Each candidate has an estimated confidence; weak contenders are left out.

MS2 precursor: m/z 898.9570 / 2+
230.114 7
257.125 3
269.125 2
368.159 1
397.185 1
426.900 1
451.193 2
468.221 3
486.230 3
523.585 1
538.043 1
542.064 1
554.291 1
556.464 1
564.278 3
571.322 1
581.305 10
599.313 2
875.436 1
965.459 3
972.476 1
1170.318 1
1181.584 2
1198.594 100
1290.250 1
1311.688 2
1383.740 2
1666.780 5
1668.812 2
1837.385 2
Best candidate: TQGGAALPPEAQAEELSK 60%
Precursor neutral mass: 1795.899 Da
Marked peaks:
230.114 7 b2
257.125 3 internal-GGAA
269.125 2 b3-H2O
368.159 1 none
397.185 1 b5-H2O
426.900 1 none
451.193 2 none
468.221 3 b6-H2O
486.230 3 b6
523.585 1 none
538.043 1 none
542.064 1 none
554.291 1 none
556.464 1 none
564.278 3 none
571.322 1 a7
581.305 10 b7-H2O
599.313 2 b7
875.436 1 none
965.459 3 none
972.476 1 none
1170.318 1 none
1181.584 2 none
1198.594 100 y11
1290.250 1 none
1311.688 2 y12
1383.740 2 none
1666.780 5 none
1668.812 2 none
1837.385 2 none

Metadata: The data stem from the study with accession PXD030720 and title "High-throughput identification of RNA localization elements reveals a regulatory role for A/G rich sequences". The sample was obtained from Mus musculus. Recorded for this sample: material: RNA pull-down eluate from differentiated neuronal cell lysate; extract: desthiobiotinylated RNA affinity purification. Digestion: trypsin. The instrument in this experiment was Q Exactive HF. The peak lists were processed by MaxQuant, which moves fragments of known charge to their 1+ m/z.